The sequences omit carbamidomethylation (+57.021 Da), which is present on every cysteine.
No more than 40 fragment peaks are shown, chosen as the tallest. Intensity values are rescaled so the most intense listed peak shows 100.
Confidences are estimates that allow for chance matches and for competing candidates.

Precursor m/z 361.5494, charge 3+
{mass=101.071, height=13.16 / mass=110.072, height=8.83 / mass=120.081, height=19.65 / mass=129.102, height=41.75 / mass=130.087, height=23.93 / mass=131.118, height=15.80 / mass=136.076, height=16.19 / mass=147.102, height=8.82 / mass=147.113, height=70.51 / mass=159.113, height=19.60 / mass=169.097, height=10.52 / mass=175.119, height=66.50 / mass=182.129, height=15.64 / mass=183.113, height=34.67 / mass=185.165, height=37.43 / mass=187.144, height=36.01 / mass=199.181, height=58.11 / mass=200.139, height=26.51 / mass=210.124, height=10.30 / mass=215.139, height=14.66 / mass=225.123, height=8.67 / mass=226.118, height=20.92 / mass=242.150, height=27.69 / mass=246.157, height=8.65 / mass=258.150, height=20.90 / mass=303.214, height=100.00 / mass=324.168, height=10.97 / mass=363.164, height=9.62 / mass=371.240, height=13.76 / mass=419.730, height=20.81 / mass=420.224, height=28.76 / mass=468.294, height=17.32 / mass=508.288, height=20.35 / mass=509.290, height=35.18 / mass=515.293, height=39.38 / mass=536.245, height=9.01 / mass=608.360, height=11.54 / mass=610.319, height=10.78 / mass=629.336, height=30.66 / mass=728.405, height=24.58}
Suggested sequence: LLQVNPDKR
Confidence in the match: near certain, 98%
Runners-up: nothing close
Mods: none; Calculated mass: 1081.6244 Da; Precursor mass error: +1.8 ppm; Matched intensity: 40%; Cleavages seen: 5 of 8; Neutral mass: 1081.626 Da; Order not fixed by the main ion series: L1-Q3, P6-D7
Ion assignments:
{mass=101.071, height=13.16 immonium Q / mass=110.072, height=8.83 unassigned / mass=120.081, height=19.65 unassigned / mass=129.102, height=41.75 unassigned / mass=130.087, height=23.93 unassigned / mass=131.118, height=15.80 unassigned / mass=136.076, height=16.19 unassigned / mass=147.102, height=8.82 unassigned / mass=147.113, height=70.51 unassigned / mass=159.113, height=19.60 unassigned / mass=169.097, height=10.52 unassigned / mass=175.119, height=66.50 y1 / mass=182.129, height=15.64 unassigned / mass=183.113, height=34.67 unassigned / mass=185.165, height=37.43 unassigned / mass=187.144, height=36.01 unassigned / mass=199.181, height=58.11 a2 / mass=200.139, height=26.51 unassigned / mass=210.124, height=10.30 unassigned / mass=215.139, height=14.66 unassigned / mass=225.123, height=8.67 unassigned / mass=226.118, height=20.92 unassigned / mass=242.150, height=27.69 unassigned / mass=246.157, height=8.65 unassigned / mass=258.150, height=20.90 y4^2+ / mass=303.214, height=100.00 y2 / mass=324.168, height=10.97 unassigned / mass=363.164, height=9.62 unassigned / mass=371.240, height=13.76 unassigned / mass=419.730, height=20.81 y7-H2O^2+ / mass=420.224, height=28.76 y7-NH3^2+ / mass=468.294, height=17.32 unassigned / mass=508.288, height=20.35 unassigned / mass=509.290, height=35.18 unassigned / mass=515.293, height=39.38 y4 / mass=536.245, height=9.01 unassigned / mass=608.360, height=11.54 unassigned / mass=610.319, height=10.78 unassigned / mass=629.336, height=30.66 y5 / mass=728.405, height=24.58 y6}

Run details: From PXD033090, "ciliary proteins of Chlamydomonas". This sample is of Chlamydomonas reinhardtii origin. Sample conditions: strain: 21gr (CC-1690, mt+); genotype: wild type; material: cilia. Protease for the digest: trypsin. Instrument: Q Exactive HF; fragmentation: HCD.